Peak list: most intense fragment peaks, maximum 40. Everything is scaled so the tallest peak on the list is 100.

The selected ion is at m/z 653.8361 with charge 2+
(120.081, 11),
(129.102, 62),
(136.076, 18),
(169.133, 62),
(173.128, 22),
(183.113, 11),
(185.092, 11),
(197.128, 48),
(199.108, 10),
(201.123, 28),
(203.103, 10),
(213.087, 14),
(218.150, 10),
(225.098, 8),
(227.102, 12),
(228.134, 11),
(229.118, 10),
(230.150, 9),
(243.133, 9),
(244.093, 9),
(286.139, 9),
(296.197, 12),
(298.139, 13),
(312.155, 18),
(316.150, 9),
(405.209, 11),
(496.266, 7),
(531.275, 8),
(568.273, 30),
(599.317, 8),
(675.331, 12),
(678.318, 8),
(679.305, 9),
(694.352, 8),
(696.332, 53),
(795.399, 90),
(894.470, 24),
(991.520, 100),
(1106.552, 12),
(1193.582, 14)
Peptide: ISDPVVQYRET - 99%
Formula: C57H91N15O20
Monoisotopic mass: 1305.6565 Da
Cleavages seen: 8 of 10
Protein: Elongation factor 2 (AA0117_g10212, A0A177DKK1)
Position in protein: 556-566
Residues the ladder does not order: R9-T11
Interpreted peaks: 136.076 [Imm-Y], 169.133 [internal-PV-CO], 173.128 [a2], 183.113 [b2-H2O], 185.092 [internal-DP-CO], 197.128 [internal-PV], 201.123 [b2], 213.087 [internal-DP], 228.134 [internal-VQ], 296.197 [internal-PVV], 298.139 [b3-H2O], 312.155 [internal-DPV], 316.150 [b3], 405.209 [y3], 496.266 [y8^2], 568.273 [y4], 678.318 [y5-H2O], 679.305 [y5-NH3], 696.332 [y5], 795.399 [y6], 894.470 [y7], 991.520 [y8], 1106.552 [y9], 1193.582 [y10]

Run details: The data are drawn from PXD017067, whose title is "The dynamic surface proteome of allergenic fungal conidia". Conditions of this sample: organism: Alternaria alternata; material: resting conidia. The peptides come from proteins digested with trypsin. The data come from Q Exactive.